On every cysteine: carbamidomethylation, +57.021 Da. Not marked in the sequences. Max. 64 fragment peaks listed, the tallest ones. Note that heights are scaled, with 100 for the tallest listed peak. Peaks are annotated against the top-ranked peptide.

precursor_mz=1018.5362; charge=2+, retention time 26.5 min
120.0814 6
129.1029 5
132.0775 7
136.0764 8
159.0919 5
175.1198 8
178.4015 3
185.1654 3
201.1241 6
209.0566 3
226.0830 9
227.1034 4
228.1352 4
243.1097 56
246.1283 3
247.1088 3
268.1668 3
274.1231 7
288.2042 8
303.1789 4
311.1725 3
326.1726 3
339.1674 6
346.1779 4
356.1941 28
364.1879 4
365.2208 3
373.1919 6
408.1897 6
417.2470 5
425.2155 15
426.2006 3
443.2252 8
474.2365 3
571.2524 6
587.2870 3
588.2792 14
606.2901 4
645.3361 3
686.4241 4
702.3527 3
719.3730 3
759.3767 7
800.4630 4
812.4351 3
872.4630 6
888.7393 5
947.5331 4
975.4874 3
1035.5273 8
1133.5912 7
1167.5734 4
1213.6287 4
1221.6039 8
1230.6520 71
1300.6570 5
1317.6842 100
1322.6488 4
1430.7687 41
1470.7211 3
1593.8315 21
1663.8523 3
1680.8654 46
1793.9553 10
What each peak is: 175.12: y1, 288.20: y2, 417.25: y3, 686.42: y6, 800.46: y7, 947.53: y8, 1133.59: y10, 1230.65: y11, 1317.68: y12, 1430.77: y13, 1593.83: y14, 1680.87: y15, 1793.96: y16, 243.11: b2, 356.19: b3, 443.23: b4, 606.29: b5, 719.37: b6, 1213.63: y11-NH3, 1300.66: y12-NH3, 1663.85: y15-NH3, 226.08: b2-NH3, 339.17: b3-NH3, 425.22: b4-H2O, 426.20: b4-NH3, 588.28: b5-H2O, 702.35: b6-NH3, 201.12: int(IS), 346.18: int(ISY-H2O), 364.19: int(ISY), 120.08: Imm-F, 136.08: Imm-Y
Putative peptide: NQISYISPDAFNGLVELR
Estimated probability: 0.90
Alternative assignments: nothing close
Modifications: none
Elemental formula: C91H142N24O29
Monoisotopic mass: 2035.0375 Da
Share of listed intensity explained: 79%
Cleavages seen: 13 of 17
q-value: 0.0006
Observed mass: 2035.058 Da

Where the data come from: Peptides were generated by digestion with trypsin. Acquired on Orbitrap Fusion Lumos with HCD.